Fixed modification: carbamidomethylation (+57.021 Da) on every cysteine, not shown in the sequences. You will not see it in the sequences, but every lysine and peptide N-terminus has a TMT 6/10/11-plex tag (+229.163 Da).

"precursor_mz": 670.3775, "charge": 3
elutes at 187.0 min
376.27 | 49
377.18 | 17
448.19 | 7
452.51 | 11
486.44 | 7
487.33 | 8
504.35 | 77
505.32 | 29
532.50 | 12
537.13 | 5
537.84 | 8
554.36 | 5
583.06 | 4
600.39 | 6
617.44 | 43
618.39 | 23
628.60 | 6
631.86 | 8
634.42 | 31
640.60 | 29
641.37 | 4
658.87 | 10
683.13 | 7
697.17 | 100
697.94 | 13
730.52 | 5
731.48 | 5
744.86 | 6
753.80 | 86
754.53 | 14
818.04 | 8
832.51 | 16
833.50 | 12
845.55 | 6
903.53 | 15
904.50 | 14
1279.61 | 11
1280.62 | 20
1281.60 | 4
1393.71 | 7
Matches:
- IGDFGLACTDILQK	0.99
Modified residues: only the fixed ones | Molecular formula: C84[13C]8H151N19[15N]2O26S | From protein: Eukaryotic translation initiation factor 2-alpha kinase 1 (EIF2AK1, Q9BQI3) | Protein positions: 459-472 | Taxon: Homo sapiens | Neutral mass: 2008.111 Da | Residues the ladder does not order: I1-L6
Labelled peaks: y1 = 376.27; y1 13C = 377.18; b7^2 = 452.51; y2-H2O = 486.44; a3 or y2-NH3 = 487.33; y2 = 504.35; y2 13C = 505.32; b8^2 = 532.50; b9^2 = 583.06; y3-NH3 = 600.39; y3 = 617.44; y3 13C = 618.39; a4 = 634.42; b10^2 = 640.60; b11^2 = 697.17; y4 = 730.52; b12^2 = 753.80; b6 = 832.51; y5 = 845.55; b7 = 903.53; b10 = 1279.61

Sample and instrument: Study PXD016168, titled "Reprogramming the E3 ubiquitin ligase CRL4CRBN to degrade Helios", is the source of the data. The sample originates from Homo sapiens. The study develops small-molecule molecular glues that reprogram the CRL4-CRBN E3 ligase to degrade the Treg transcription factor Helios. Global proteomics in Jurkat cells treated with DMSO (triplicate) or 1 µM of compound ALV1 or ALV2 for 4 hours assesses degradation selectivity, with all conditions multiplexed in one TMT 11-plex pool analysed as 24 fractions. Sample details: run type: fraction series; strain: Jurkat; material: cells; health: T-cell acute lymphoblastic leukemia cell line; time: 4 hours; tmt channels: vehicle (DMSO) x3, ALV1 1 µM, ALV2 1 µM; fraction: 2. Enzyme used for proteolysis: trypsin. Data were collected with CID fragmentation on Orbitrap Fusion Lumos. Fragments were measured at unit resolution, so match them within 0.5 m/z.